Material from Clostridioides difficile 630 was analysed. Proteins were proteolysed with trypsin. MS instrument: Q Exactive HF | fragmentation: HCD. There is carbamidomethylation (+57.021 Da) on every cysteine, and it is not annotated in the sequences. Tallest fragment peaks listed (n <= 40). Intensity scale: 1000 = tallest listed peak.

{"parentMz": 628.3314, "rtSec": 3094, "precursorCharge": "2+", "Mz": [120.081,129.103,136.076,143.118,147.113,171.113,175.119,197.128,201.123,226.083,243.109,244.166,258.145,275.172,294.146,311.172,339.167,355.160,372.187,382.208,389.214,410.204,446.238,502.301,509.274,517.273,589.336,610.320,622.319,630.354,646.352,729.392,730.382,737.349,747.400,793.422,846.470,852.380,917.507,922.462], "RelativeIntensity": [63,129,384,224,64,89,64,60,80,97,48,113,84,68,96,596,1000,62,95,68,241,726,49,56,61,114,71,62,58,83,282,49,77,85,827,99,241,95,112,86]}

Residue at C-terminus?
Residue: lysine (K).

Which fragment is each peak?
- y1-H2O+, 129.103
- int AV-CO, 143.118
- y1+, 147.113
- int AV, 171.113
- int VT, 201.123
- b2+, 226.083
- int NQ, 243.109
- y2-NH3+, 258.145
- y2+, 275.172
- a3+, 311.172
- b3+, 339.167
- y3-NH3+, 372.187
- a4+, 382.208
- y3+, 389.214
- b4+, 410.204
- y4+, 502.301
- b5+, 509.274
- y5+, 589.336
- b6+, 610.320
- y6+, 646.352
- y7-H2O+, 729.392
- b8-NH3+, 737.349
- y7+, 747.400
- y8+, 846.470
- y9+, 917.507

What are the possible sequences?
(pyro)-QNIAVTGSINQK
How sure: 90%

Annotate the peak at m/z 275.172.
The m/z 275.172 peak is y2+, meaning the last 2 residues (QK), charge 1+.

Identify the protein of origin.
endopeptidase La (CD630_05640, Q189A7), residues 635 to 646.

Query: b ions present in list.
b2, b3, b4, b5 and b6.